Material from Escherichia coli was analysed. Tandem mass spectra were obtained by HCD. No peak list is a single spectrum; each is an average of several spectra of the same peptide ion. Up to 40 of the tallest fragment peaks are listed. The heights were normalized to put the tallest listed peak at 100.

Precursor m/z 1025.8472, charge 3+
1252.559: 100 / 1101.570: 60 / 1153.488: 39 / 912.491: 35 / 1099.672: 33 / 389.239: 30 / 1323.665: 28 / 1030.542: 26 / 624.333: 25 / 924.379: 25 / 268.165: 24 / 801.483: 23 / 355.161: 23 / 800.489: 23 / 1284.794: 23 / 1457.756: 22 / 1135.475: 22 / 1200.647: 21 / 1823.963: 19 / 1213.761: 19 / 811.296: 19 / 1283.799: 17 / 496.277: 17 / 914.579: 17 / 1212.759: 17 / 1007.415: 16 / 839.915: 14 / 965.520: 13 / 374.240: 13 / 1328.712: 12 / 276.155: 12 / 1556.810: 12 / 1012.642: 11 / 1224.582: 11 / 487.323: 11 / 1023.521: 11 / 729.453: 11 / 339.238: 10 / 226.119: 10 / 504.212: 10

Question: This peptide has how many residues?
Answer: The peptide has 27 residues.

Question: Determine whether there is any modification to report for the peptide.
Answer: Modifications to report: none.

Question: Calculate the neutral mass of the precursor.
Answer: 3074.520 Da, obtained as 3 × (m/z − 1.00728).

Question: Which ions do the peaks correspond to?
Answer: y2 +EK 276.155; y3 +L 389.239; y7 801.483; y9 +ND 1030.542; y10 +A 1101.570; y11 +V 1200.647; y12 +Q 1328.712; y13 +E 1457.756; y14 +V 1556.810; y17 +PGL 1823.963; y17++ 912.491; b6 811.296; b7 +L 924.379; b9 +TQ 1153.488; b10 +V 1252.559; b18++ 1023.521; b8-H2O 1007.415; b8-H2O++ 504.212; b9-H2O 1135.475; PGL internal 268.165; PGLVE internal 496.277; PGLVEQ internal 624.333

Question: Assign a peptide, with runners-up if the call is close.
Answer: {"DHWEQDLTQVPGLVEQVANDLDAILEK": "99%"}

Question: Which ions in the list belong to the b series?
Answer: b6, b7, b9, b10 and b18.

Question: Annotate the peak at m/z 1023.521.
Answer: m/z 1023.521 = b18++; the first 18 residues (DHWEQDLTQVPGLVEQVA), charge 2+.